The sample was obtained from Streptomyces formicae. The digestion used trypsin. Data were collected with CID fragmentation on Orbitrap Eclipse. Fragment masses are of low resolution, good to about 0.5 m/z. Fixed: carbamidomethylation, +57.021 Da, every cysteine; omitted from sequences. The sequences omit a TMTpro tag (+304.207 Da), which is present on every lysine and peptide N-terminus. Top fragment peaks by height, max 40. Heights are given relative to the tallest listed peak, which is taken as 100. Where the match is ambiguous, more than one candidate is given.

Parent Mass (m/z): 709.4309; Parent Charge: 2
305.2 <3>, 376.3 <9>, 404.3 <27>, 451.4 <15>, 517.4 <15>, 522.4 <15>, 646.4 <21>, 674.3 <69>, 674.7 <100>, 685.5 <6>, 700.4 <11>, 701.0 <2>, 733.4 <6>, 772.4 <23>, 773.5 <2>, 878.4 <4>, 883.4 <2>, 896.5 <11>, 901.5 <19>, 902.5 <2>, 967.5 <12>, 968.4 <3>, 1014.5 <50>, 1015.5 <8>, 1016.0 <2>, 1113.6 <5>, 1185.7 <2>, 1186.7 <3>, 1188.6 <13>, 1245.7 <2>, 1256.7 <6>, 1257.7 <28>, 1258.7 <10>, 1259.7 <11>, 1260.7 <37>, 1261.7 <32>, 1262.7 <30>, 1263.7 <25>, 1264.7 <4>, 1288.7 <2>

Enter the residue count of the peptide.
Peptide length = 7 residues.

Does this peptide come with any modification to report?
Negative.

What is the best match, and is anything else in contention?
1. VIESYAK - 99%

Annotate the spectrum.
y1 451.4
y2 522.4
y3 685.5
y4 772.4
y5 901.5
y6 1014.5
b1 404.3
b2 517.4
b3 646.4
b4 733.4
b5 896.5
b6 967.5
y5-H2O 883.4
b5-H2O 878.4
a1 376.3
parent-H2O(2+) 700.4
y4+i 773.5
y5+i 902.5
b6+i 968.4
y6+i 1015.5

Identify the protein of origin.
Methionine aminopeptidase (map, A0A291Q769), residues 186 to 192.

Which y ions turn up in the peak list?
y1, y2, y3, y4, y5 and y6.